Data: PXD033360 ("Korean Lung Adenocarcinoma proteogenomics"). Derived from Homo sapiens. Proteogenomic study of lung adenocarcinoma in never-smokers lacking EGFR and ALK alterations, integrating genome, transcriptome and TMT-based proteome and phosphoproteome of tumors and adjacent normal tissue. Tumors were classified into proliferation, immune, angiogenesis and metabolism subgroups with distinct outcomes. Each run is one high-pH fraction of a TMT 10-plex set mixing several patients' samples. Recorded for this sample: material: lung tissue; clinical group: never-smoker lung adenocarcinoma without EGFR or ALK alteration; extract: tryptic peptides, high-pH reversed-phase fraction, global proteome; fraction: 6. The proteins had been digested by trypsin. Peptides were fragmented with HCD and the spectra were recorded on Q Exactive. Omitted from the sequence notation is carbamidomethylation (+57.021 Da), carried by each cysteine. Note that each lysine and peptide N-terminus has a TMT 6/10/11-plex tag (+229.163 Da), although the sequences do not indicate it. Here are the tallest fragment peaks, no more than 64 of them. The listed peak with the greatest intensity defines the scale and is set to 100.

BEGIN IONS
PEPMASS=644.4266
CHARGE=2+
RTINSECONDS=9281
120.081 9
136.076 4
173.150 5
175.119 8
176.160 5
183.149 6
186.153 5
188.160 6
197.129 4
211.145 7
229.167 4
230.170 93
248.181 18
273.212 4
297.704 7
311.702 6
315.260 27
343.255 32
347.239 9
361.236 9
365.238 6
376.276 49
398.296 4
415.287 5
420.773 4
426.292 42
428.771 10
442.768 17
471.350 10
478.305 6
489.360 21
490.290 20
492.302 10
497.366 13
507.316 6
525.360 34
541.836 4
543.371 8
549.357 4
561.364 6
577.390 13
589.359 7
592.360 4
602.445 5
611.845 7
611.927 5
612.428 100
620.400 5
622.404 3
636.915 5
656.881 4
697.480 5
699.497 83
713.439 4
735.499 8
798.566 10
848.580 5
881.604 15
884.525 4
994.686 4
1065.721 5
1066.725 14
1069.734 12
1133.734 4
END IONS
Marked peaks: 376.276 y1, 489.360 y2, 602.445 y3, 699.497 y4, 798.566 y5, 343.255 b1, 490.290 b2, 589.359 b3, 471.350 y2-H2O, 881.604 y6-CH4SO, 426.292 b2-CH4SO, 525.360 b3-CH4SO, 735.499 b5-CH4SO, 848.580 b6-CH4SO, 315.260 a1, 561.364 a3, 612.428 precursor-CH4SO^2, 230.170 tag ion
Top candidate: LM(+15.99)VPLLK
Certainty: very strong
Modified residues: oxidation on M2
Molecular formula: C55[13C]8H112N10[15N]2O13S
Calculated mass: 1286.8402 Da
Precursor mass error: -1.2 ppm
Bond coverage: 6 of 6
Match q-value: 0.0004
Measured neutral mass: 1286.839 Da